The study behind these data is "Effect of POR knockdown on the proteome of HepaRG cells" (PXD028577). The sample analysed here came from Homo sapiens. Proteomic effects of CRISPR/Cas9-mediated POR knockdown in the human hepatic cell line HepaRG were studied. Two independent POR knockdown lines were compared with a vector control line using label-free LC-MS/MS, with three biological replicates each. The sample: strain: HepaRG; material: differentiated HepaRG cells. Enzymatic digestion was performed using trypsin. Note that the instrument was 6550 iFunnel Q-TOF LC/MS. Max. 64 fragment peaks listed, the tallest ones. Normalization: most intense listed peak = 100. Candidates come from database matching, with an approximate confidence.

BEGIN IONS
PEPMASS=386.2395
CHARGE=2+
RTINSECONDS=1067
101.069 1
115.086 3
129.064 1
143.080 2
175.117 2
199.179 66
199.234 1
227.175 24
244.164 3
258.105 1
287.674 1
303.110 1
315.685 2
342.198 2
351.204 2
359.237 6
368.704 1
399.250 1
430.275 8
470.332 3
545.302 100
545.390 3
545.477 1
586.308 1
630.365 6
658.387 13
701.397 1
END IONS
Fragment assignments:
y1	175.117
y3	359.237
y4	430.275
y5	545.302
y6	658.387
b2	227.175
b3	342.198
a2	199.179
internal DAA	258.105
Rank 1: IIDAALR - 0.99
Modified residues: none | Precursor mass error: -0.8 ppm | Bond coverage: 5 of 6 | Species: Homo sapiens | Residues whose order the peaks leave open: A5-L6
Likely co-fragmented peptide: AAC[+57.0215]LLPK, 2+, precursor 386.72. Ions: b2 143.080, y2 244.164, b3 303.110, y4 470.332, y5 630.365, y6 701.397